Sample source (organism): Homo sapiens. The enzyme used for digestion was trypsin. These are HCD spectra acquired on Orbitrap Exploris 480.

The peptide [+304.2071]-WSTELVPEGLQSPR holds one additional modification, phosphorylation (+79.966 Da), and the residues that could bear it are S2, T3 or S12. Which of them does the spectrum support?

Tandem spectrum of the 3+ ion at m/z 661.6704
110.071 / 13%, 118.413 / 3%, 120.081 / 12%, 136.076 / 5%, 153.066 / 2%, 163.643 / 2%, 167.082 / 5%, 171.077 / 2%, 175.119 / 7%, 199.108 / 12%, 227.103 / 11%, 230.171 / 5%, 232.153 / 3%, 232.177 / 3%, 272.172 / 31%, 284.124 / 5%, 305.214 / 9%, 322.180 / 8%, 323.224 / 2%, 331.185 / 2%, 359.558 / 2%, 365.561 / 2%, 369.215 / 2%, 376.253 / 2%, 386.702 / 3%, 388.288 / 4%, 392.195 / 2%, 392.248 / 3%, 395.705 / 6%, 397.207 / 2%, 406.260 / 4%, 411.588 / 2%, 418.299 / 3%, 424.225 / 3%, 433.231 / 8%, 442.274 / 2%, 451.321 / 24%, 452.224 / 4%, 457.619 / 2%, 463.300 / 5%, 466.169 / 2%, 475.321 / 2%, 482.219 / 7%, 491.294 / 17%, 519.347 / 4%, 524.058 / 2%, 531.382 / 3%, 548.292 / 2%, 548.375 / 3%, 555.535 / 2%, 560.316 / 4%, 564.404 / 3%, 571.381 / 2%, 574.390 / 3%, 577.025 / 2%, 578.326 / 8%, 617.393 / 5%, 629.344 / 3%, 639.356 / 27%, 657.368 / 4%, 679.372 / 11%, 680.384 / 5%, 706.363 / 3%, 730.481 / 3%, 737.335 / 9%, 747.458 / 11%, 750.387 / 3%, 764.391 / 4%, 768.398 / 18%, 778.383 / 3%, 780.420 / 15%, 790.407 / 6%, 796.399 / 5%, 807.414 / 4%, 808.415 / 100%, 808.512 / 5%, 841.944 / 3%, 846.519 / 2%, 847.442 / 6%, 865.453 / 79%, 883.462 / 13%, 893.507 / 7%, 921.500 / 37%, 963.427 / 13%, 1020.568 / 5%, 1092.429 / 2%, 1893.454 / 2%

Modification site S12, peptide [+304.2071]-WSTELVPEGLQS[+79.9663]PR. Take b4 at 808.415, b5 at 921.500 and y8 at 963.427: this evidence fits S12 and not T3. It is S12, and not S2, that fits b4 at 808.415, b5 at 921.500 and y8 at 963.427.

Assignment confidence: confident, 99%
Fragment ions: {"b4": 808.415, "y8-H3PO4": 865.453, "b5": 921.500, "y2": 272.172, "y6-H3PO4": 639.356, "y7-H3PO4": 768.398, "b1": 491.294, "a4": 780.420, "y8": 963.427, "int(PE-CO)": 199.108, "int(PE)": 227.103, "b3": 679.372, "cleaved tag": 305.214, "y6": 737.335, "y8-H3PO4 2+": 433.231, "b2": 578.326, "y1": 175.119, "y8 2+": 482.219, "a5": 893.507, "b4-H2O": 790.407, "b6": 1020.568, "a1": 463.300, "int(PEG)": 284.124, "b2-H2O": 560.316, "int(PEGL)": 397.207, "int(GLQS[+79.9663])": 466.169}